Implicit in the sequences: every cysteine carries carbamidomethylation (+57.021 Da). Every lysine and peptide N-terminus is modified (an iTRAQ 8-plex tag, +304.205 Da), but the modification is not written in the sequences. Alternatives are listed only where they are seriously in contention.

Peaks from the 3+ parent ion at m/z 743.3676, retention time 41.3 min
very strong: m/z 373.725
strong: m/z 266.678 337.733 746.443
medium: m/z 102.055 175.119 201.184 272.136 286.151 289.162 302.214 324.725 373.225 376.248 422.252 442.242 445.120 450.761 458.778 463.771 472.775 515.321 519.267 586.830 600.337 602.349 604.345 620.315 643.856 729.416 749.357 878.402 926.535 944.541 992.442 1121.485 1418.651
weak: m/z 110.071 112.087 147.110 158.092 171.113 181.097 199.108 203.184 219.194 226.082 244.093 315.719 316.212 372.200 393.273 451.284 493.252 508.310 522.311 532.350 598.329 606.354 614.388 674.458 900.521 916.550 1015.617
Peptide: ARVDPTVENEETFM(ox)NR - very strong, 99%
Chemical formula: C86[13C]7H150N27[15N]O33S
Calculated mass: 2227.0846 Da
Share of listed intensity explained: 69%
Source protein: Mortality factor 4-like protein 1 (Morf4l1, Q6AYU1)
Labelled peaks: 175.119 -> y1 +R, 289.162 -> y2 +N, 376.248 -> b1 +A, 532.350 -> b2 +R, 266.678 -> b2++, 316.212 -> b3++ +V, 746.443 -> b4 +D, 373.725 -> b4++, 422.252 -> b5++ +P, 944.541 -> b6 +T, 472.775 -> b6++, 522.311 -> b7++ +V, 586.830 -> b8++ +E, 643.856 -> b9++ +N, 158.092 -> y1-NH3, 272.136 -> y2-NH3, 372.200 -> y3-CH4SO, 519.267 -> y4-CH4SO, 620.315 -> y5-CH4SO, 749.357 -> y6-CH4SO, 878.402 -> y7-CH4SO, 992.442 -> y8-CH4SO, 1121.485 -> y9-CH4SO, 1418.651 -> y12-CH4SO, 515.321 -> b2-NH3, 614.388 -> b3-NH3, 729.416 -> b4-NH3, 926.535 -> b6-H2O, 463.771 -> b6-H2O++, 916.550 -> a6, 171.113 -> PT-CO internal, 181.097 -> PT-H2O internal, 199.108 -> PT internal, 226.082 -> EN-H2O internal, 244.093 -> EN internal, 102.055 -> Imm-E, 112.087 -> Imm-R-NH3

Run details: Source species: Rattus rattus. The digest was prepared with trypsin. Fragment spectra were generated by HCD and measured on LTQ Orbitrap Velos.